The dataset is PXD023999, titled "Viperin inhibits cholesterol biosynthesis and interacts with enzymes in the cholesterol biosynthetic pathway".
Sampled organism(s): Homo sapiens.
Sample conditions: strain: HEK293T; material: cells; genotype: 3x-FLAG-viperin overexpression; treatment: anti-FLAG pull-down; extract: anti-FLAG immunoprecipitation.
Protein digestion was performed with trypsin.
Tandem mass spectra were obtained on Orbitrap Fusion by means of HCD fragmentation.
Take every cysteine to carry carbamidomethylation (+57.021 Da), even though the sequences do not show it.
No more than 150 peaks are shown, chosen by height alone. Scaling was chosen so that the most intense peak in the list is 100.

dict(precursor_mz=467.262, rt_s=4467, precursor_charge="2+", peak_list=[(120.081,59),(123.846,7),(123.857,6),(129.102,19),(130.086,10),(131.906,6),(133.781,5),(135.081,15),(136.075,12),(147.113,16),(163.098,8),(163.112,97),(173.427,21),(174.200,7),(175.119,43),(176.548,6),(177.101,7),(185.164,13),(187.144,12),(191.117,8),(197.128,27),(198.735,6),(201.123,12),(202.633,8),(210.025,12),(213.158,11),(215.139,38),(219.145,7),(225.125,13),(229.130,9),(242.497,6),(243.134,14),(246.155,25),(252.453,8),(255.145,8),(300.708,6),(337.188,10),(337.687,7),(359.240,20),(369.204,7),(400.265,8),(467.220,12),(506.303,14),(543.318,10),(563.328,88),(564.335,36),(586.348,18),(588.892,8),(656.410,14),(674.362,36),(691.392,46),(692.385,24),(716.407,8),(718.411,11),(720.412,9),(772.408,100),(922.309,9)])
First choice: ELQGFIAR
Match confidence: very high
Mods: none
Elemental formula: C42H68N12O12
Calculated mass: 932.5080 Da
Bond coverage: 6 of 7
Species: Homo sapiens
Neutral mass: 932.509 Da
Residues whose order the peaks leave open: E1-L2
Matched peaks:
immonium F: 120.081
y1: 175.119
a2: 215.139
b2-H2O: 225.125
y2-NH3: 229.130
b2: 243.134
y2: 246.155
y3: 359.240
y4: 506.303
y5: 563.328
y5 iso1: 564.335
y6-NH3: 674.362
y6: 691.392